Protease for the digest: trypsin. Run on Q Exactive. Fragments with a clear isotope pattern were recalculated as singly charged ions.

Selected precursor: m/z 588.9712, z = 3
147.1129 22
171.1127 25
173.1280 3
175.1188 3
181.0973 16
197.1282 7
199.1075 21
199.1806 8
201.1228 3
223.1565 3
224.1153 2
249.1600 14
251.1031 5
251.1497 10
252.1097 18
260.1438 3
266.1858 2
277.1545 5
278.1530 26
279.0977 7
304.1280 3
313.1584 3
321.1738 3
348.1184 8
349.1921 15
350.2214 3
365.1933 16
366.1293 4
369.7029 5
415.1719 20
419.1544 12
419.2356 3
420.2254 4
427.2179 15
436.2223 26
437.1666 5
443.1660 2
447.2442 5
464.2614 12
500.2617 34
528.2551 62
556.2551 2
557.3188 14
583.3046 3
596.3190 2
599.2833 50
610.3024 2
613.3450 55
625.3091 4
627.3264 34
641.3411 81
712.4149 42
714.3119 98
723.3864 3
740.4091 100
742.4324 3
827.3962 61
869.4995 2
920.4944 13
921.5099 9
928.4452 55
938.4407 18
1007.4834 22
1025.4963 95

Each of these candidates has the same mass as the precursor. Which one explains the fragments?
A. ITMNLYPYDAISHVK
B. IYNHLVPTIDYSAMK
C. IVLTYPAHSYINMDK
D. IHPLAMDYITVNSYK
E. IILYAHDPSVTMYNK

B
How many b and y ions match? 1 for A, 15 for B, 1 for C, 3 for D and 1 for E.

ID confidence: confident, 99%
Fragment ions: 147.1129 y1, 171.1127 int(PT-CO), 181.0973 int(PT-H2O), 197.1282 int(VP), 199.1075 int(PT), 223.1565 int(HL-CO), 224.1153 int(NH-CO), 249.1600 a2, 251.1031 int(YS), 251.1497 int(HL), 252.1097 int(NH), 260.1438 y2-H2O, 277.1545 b2, 278.1530 y2, 279.0977 int(DY), 321.1738 b5++, 348.1184 int(DYS-H2O), 349.1921 y3, 350.2214 int(HLV), 365.1933 int(NHL), 366.1293 int(DYS), 415.1719 int(YNH), 419.2356 b7++, 427.2179 int(PTID), 436.2223 y4, 437.1666 int(DYSA), 464.2614 int(NHLV), 500.2617 a4, 528.2551 b4, 599.2833 y5, 613.3450 a5, 641.3411 b5, 712.4149 a6, 714.3119 y6, 723.3864 b6-NH3, 740.4091 b6, 827.3962 y7, 920.4944 b8-H2O, 928.4452 y8, 1007.4834 y9-H2O, 1025.4963 y9